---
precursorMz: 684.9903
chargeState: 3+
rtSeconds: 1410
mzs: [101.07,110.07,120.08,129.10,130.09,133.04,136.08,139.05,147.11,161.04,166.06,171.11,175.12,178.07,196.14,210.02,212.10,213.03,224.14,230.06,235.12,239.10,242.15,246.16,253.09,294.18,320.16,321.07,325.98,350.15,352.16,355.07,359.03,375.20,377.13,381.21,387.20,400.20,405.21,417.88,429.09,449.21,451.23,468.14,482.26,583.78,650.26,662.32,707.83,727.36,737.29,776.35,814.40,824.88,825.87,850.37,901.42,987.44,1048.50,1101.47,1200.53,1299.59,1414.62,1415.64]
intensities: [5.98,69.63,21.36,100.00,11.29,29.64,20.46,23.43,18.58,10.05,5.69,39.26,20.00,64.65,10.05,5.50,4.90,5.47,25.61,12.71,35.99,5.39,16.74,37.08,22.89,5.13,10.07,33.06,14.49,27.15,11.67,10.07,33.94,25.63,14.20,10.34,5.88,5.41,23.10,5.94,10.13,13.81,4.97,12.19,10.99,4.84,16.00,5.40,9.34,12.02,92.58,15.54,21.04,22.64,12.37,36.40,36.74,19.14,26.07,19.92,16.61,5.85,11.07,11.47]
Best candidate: [+42.0106]-AKYPHDVVNHLSC[+57.0215]DEAR
Conf.: 99%
Monoisotopic mass: 2051.9483 Da
Precursor error: +0.4 ppm
Share of listed intensity explained: 46%
Bonds covered: 13 of 16
Measured neutral mass: 2051.949 Da
Ion assignments: 110.07: Imm-H, 133.04: Imm-C(cam), 136.08: Imm-Y, 175.12: y1, 224.14: b2-H2O, 242.15: b2, 246.16: y2, 350.15: PHD internal, 352.16: HDV internal, 375.20: y3, 387.20: b3-H2O, 405.21: b3, 449.21: PHDV internal, 451.23: HDVV internal, 650.26: y5, 662.32: PHDVVN internal, 707.83: y12 2+, 737.29: y6, 776.35: y13 2+, 824.88: y14 2+, 850.37: y7, 987.44: y8, 1101.47: y9, 1200.53: y10, 1414.62: y12
Likely co-fragmented peptide: C[+57.0215]C[+57.0215]FSSSGTTSFK [z=2] - 147.11: y1, 294.18: y2, 321.07: b2, 381.21: y3, 468.14: b3, 482.26: y4, 727.36: y7, 901.42: y9, 1048.50: y10

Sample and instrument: The sample material stems from Homo sapiens. Recorded for this sample: material: ejaculated spermatozoa. The protein sample was treated with trypsin for digestion. These are HCD spectra.